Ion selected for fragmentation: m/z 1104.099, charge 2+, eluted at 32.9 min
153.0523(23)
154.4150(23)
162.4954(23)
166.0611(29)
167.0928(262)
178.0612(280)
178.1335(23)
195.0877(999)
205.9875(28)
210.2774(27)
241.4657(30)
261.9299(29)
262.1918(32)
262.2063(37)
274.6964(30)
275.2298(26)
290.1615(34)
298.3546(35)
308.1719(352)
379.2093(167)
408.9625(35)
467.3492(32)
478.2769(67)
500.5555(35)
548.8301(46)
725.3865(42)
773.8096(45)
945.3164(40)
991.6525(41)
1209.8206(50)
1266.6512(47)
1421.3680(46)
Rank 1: GHLAVFEEALENVRPAVEVK (60%)
Interpreted peaks: 167.0928 a2; 195.0877 b2; 290.1615 b3-H2O; 308.1719 b3; 379.2093 b4; 478.2769 b5

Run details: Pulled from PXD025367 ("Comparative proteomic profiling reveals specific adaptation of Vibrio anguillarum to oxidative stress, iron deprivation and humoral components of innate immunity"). The biological material was derived from Vibrio anguillarum. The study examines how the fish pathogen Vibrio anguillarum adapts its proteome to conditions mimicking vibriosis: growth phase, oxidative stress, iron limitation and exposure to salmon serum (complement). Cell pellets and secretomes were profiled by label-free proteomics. The proteins were cleaved with trypsin. Acquired on Q Exactive with HCD.